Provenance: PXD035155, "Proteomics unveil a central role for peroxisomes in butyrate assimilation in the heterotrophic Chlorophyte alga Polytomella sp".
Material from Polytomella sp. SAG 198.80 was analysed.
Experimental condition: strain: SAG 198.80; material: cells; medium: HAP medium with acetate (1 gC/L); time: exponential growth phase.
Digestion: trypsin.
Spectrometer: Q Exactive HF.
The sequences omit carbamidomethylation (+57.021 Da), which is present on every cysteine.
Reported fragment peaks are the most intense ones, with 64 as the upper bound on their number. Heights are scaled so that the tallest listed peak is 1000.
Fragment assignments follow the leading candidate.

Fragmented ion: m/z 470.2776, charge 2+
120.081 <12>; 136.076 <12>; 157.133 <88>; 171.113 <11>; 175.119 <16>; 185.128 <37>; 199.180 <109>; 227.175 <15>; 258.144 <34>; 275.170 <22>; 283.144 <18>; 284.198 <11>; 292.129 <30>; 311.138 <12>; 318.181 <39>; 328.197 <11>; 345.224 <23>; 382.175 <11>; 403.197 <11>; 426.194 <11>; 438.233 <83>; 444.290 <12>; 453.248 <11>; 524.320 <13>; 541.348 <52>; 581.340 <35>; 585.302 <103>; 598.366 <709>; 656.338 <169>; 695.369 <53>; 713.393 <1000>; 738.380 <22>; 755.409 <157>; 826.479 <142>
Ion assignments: internal GL = 171.113, y1 = 175.119, a2 = 199.180, b2 = 227.175, y3-NH3 = 328.197, y3 = 345.224, y4 = 444.290, y5-NH3 = 524.320, y5 = 541.348, y6-NH3 = 581.340, y6 = 598.366, y7 = 713.393, y8 = 826.479
Peptide: LIDGPVGLR
Posterior probability: 90%
Alternative assignments: none
Modifications: none
Monoisotopic mass: 938.5549 Da
Precursor mass error: -15.2 ppm
Intensity explained: 69%
Backbone bonds with an ion: 7 of 8